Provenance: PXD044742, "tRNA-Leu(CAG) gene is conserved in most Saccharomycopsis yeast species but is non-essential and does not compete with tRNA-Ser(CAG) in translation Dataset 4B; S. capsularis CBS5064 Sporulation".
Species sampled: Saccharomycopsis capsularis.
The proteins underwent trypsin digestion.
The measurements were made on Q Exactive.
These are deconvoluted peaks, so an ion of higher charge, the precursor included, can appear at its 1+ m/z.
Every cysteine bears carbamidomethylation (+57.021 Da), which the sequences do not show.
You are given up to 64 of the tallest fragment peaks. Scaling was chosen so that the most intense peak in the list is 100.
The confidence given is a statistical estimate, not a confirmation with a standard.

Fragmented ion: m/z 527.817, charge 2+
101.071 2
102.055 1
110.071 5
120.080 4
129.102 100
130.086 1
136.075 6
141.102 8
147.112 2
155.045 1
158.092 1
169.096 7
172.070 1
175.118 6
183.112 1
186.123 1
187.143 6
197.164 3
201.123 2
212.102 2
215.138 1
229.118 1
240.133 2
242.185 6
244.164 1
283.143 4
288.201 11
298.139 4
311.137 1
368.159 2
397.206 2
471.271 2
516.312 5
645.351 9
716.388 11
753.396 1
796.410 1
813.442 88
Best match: LKPAEVELR
Certainty: very strong
PTMs: none
Share of listed intensity explained: 53%
Cleavages seen: 7 of 8
Protein: Erv25 protein (DASC09_051380, A0AAV5QUK0)
Observed mass: 1053.619 Da
Residues the ladder does not order: V6-E7
What each peak is:
  175.118 y1
  288.201 y2
  516.312 y4
  645.351 y5
  716.388 y6
  813.442 y7
  471.271 y8^2
  242.185 b2
  158.092 y1-17
  796.410 y7-17
  141.102 PA-28 internal
  169.096 PA internal
  201.123 EV-28 internal
  229.118 EV internal
  298.139 PAE internal
  397.206 PAEV internal
  102.055 imm(E)